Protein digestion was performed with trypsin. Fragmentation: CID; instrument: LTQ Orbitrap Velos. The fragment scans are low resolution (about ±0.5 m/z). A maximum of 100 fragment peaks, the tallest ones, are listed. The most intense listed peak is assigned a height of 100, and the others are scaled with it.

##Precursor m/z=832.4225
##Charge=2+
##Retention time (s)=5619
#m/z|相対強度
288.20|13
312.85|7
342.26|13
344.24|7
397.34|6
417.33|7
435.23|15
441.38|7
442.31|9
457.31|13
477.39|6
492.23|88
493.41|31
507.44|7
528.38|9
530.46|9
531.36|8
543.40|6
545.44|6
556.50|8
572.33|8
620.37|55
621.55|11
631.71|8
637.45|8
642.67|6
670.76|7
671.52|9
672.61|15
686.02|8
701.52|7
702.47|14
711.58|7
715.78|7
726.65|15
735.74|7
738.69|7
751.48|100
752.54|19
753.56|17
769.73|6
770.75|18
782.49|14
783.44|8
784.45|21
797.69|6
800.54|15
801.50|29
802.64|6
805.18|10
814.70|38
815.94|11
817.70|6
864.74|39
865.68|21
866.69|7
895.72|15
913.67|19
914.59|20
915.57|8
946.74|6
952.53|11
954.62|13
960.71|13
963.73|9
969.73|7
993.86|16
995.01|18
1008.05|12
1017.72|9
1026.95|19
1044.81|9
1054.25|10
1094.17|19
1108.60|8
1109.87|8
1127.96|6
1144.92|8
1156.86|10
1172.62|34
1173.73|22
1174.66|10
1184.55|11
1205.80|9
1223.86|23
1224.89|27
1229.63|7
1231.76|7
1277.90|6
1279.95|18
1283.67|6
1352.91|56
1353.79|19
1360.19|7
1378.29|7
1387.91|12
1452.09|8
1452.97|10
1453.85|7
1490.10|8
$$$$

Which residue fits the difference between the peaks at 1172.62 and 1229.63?
They sit 57.01 apart, and that matches glycine (G) (residue mass 57.02).

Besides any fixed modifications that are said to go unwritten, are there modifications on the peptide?
No, none to report.

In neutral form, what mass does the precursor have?
1662.830 Da, i.e. (m/z − 1.00728) × 2.

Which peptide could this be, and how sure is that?
VLVEDDEIMQGFIR
Chance of being right: 0.99

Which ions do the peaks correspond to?
288.20 y2, 435.23 y3, 492.23 y4, 620.37 y5, 751.48 y6, 864.74 y7, 993.86 y8, 1108.60 y9, 1223.86 y10, 1352.91 y11, 726.65 y12²⁺, 441.38 b4, 556.50 b5, 671.52 b6, 800.54 b7, 913.67 b8, 1044.81 b9, 1172.62 b10, 1229.63 b11, 1490.10 b13, 1205.80 y10-H2O, 782.49 b7-H2O, 895.72 b8-H2O, 528.38 a5, 493.41 y4+i, 621.55 y5+i, 752.54 y6+i, 783.44 b7-H2O+i, 865.68 y7+i, 1173.73 b10+i, 1353.79 y11+i

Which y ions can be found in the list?
y2, y3, y4, y5, y6, y7, y8, y9, y10, y11 and y12.

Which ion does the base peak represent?
The identity of the m/z 751.48 peak is y6: the last 6 residues (MQGFIR), charge 1+.

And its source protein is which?
Glycodelin (PAEP, P09466), residues 143 to 156.

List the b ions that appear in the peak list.
b4, b5, b6, b7, b8, b9, b10, b11 and b13.